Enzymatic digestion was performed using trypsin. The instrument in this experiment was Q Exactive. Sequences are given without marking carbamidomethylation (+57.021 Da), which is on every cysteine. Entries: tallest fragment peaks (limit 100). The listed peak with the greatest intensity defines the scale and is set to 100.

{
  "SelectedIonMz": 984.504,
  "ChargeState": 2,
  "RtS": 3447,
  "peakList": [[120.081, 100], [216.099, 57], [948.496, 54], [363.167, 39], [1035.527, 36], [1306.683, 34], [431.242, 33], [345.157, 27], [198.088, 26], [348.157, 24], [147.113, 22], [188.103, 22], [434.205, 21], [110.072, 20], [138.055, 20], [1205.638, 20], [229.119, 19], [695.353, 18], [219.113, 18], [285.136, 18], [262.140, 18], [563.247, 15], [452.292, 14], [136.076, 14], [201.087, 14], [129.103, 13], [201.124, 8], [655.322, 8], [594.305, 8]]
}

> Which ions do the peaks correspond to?
147.113 y(1) +K | 431.242 y(3) +HF | 594.305 y(4) +Y | 695.353 y(5) +T | 948.496 y(8) +PGV | 1035.527 y(9) +S | 1205.638 y(11) +GL | 1306.683 y(12) +T | 216.099 b(2) +NT | 363.167 b(3) +F | 434.205 b(4) +A | 563.247 b(5) +E | 129.103 y(1)-H2O | 198.088 b(2)-H2O | 345.157 b(3)-H2O | 188.103 a(2) | 201.087 int AE | 201.124 int VT | 219.113 int FA | 229.119 int EV | 285.136 int HF | 348.157 int FAE | 655.322 int PGVTYH | 110.072 imm(H) | 120.081 imm(F) | 136.076 imm(Y)

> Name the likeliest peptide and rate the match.
  NTFAEVTGLSPGVTYHFK [99%]

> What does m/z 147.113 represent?
At m/z 147.113: y(1), corresponding to the last residue (K), charge 1+.